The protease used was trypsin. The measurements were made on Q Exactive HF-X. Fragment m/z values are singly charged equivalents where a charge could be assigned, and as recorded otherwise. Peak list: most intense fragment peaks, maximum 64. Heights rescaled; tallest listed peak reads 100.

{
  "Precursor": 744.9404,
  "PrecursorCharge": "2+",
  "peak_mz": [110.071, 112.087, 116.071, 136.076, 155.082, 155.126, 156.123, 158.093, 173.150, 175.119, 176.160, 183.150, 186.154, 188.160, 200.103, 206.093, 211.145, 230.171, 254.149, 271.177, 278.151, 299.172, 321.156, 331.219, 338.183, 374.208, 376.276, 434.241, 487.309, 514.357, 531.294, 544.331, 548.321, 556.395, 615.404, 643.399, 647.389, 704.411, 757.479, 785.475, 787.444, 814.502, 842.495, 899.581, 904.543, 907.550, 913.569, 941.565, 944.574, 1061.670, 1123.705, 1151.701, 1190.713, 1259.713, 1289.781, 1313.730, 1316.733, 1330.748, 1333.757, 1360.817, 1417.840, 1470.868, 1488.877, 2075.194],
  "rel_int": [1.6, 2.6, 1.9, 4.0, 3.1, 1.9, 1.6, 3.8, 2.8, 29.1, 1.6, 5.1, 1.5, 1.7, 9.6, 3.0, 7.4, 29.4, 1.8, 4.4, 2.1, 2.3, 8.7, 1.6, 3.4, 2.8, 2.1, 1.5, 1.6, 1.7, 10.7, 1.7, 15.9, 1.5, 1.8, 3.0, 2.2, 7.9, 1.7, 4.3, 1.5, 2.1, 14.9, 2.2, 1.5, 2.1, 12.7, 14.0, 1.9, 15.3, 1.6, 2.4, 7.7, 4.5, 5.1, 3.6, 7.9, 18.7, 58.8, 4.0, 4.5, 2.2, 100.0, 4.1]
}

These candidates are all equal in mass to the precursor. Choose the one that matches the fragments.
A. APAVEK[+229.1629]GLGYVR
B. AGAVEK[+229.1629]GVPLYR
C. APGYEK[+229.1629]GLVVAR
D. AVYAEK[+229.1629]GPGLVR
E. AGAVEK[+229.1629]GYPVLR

Best fit: B

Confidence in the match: 99%
Peak labels:
m/z 112.087: immonium R-NH3
m/z 136.076: immonium Y
m/z 158.093: y1-NH3
m/z 175.119: y1
m/z 200.103: b3
m/z 230.171: whole tag
m/z 254.149: internal GVP
m/z 271.177: a4
m/z 299.172: b4
m/z 321.156: y2-NH3
m/z 338.183: y2
m/z 374.208: internal PLY
m/z 434.241: y3-NH3
m/z 514.357: internal K[+229.1629]GV
m/z 531.294: y4-NH3
m/z 544.331: internal EK[+229.1629]G
m/z 548.321: y4
m/z 643.399: internal VEK[+229.1629]G
m/z 647.389: y5
m/z 704.411: y6
m/z 757.479: a6
m/z 785.475: b6
m/z 814.502: a7
m/z 842.495: b7
m/z 913.569: a8
m/z 941.565: b8
m/z 1061.670: y7
m/z 1123.705: a10
m/z 1151.701: b10
m/z 1190.713: y8
m/z 1289.781: y9
m/z 1360.817: y10
m/z 1417.840: y11
m/z 1488.877: parent